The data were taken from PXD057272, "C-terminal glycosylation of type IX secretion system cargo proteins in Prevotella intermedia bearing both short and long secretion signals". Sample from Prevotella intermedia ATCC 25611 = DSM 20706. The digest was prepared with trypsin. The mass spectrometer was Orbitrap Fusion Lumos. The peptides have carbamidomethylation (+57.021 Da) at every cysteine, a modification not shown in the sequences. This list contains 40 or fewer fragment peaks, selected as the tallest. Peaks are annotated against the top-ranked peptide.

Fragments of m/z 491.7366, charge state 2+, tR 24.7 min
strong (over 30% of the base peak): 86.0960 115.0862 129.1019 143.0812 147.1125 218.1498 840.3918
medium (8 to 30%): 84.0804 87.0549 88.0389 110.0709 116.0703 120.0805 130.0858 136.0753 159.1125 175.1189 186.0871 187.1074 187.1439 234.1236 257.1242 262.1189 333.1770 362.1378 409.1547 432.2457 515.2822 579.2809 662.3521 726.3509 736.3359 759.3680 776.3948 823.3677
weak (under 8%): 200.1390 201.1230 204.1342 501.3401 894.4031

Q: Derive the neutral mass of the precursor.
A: 981.459 Da = 2 × (m/z − 1.00728).

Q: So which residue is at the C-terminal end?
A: Lysine (K)

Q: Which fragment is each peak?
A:
- y1 +K, 147.1125
- y2 +A, 218.1498
- y3 +D, 333.1770
- y4 +V, 432.2457
- y5 +M[+15.9949], 579.2809
- y6 +F, 726.3509
- y7 +N, 840.3918
- b2 +AA, 143.0812
- b3 +N, 257.1242
- y1-18, 129.1019
- y1-17, 130.0858
- y2-18, 200.1390
- y2-17, 201.1230
- y5-64, 515.2822
- y6-64, 662.3521
- y7-64, 776.3948
- y7-17, 823.3677
- y8-17, 894.4031
- a2, 115.0862
- AN internal, 186.0871
- NF-28 internal, 234.1236
- NF internal, 262.1189
- M[+15.9949]VD internal, 362.1378
- NFM[+15.9949] internal, 409.1547
- imm K-17, 84.0804
- imm N, 87.0549
- imm D, 88.0389
- imm F, 120.0805

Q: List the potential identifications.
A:
#1 AANFM[+15.9949]VDAK | 99%

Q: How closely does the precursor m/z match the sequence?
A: The error is -0.3 ppm relative to the theoretical m/z of 491.7368.

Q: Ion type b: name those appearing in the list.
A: b2 and b3.

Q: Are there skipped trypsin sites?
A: There are none.

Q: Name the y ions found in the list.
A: y1, y2, y3, y4, y5, y6 and y7.